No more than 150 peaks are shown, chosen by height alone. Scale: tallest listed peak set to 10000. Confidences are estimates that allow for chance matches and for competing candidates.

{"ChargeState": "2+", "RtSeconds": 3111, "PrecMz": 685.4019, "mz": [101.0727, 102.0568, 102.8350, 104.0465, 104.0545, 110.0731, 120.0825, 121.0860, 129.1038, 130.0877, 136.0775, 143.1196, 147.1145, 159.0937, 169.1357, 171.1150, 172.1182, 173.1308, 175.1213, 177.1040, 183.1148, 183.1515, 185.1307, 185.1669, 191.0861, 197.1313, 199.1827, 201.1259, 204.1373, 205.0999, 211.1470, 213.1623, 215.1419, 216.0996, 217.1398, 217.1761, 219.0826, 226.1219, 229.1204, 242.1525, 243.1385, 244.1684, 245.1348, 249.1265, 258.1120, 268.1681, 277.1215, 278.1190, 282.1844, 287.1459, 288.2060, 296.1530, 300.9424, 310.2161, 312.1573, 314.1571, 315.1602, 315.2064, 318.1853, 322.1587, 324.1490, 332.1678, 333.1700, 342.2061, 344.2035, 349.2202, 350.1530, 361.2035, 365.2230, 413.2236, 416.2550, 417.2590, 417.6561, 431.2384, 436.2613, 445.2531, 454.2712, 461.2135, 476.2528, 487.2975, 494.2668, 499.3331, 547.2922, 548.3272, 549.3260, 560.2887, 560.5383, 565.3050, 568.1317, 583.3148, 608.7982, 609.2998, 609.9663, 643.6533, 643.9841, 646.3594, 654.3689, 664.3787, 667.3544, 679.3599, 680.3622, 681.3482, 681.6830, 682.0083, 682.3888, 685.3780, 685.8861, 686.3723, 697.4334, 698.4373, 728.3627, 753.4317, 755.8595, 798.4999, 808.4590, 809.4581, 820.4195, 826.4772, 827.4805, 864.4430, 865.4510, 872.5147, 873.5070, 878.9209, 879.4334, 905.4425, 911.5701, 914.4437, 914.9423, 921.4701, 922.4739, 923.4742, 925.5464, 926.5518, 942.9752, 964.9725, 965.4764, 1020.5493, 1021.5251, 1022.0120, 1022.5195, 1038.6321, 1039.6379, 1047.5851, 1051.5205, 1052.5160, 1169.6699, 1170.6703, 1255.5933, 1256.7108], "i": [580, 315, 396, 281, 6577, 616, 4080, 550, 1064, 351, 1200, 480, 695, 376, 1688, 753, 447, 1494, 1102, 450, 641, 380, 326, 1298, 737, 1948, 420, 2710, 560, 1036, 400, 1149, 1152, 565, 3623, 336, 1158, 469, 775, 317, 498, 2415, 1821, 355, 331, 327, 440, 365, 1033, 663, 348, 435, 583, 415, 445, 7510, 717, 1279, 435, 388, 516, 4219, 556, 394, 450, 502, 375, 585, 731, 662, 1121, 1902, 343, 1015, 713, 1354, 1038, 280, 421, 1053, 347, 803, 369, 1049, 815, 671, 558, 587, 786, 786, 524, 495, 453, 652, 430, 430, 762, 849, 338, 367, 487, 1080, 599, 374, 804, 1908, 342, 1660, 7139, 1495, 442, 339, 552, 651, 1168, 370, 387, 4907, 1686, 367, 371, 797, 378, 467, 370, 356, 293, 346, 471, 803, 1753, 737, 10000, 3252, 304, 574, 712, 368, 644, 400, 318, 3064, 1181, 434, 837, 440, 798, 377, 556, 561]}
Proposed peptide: LSMIVEPIATAPK
Est. probability: 0.99
Molecular formula: C62H108N14O18S
Bond coverage: 11 of 12
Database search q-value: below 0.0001
Organism: Leuconostoc gasicomitatum
Observed mass: 1368.789 Da
Stretches of unproven order: P7-I8
Assignments: y(9) = 925.5464, b(3)-18 = 314.1571, y(7) = 697.4334, immonium M = 104.0545, y(8) = 826.4772, b(3) = 332.1678, MI-28 internal = 217.1398, y(9) M+1 = 926.5518, y(10) = 1038.6321, b(2) = 201.1259, y(2) = 244.1684, a(4) = 417.2590, MI internal = 245.1348, y(8) M+1 = 827.4805, y(7) M+1 = 698.4373, a(2) = 173.1308, b(4) = 445.2531, IV-28 internal = 185.1669, y(3) = 315.2064, y(10) M+1 = 1039.6379, y(8)-18 = 808.4590, SM internal = 219.0826, IV internal = 213.1623, y(4) = 416.2550, y(1)-18 = 129.1038, y(5) = 487.2975, y(9)-18^2 = 454.2712, PIA internal = 282.1844, SMIV internal = 431.2384, y(11) = 1169.6699, VE internal = 229.1204, SM-28 internal = 191.0861, b(3)-18 M+1 = 315.1602, y(1) = 147.1145, b(2)-18 = 183.1148, y(12) = 1256.7108, b(3) M+1 = 333.1700, y(7)^2 = 349.2202, MIV internal = 344.2035, PI internal = 211.1470, IVE internal = 342.2061, PI-28 internal = 183.1515, y(11) M+1 = 1170.6703, y(8)-18 M+1 = 809.4581, y(1)-17 = 130.0877, IA internal = 185.1307, immonium E = 102.0568

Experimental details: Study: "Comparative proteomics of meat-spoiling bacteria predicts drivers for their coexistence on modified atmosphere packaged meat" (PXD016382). Five meat-spoiling bacteria (Brochothrix thermosphacta and four lactic acid bacteria of the genera Carnobacterium and Leuconostoc) were grown in a meat simulation medium under constant aeration with air, 100% N2, 30% CO2/70% O2 or 30% CO2/70% N2. The study asks how oxygen and carbon dioxide reshape each species' proteome, using label-free quantitative proteomics of exponential-phase cells from triplicate cultures. The protease used was trypsin. Setup: Q Exactive HF-X, HCD.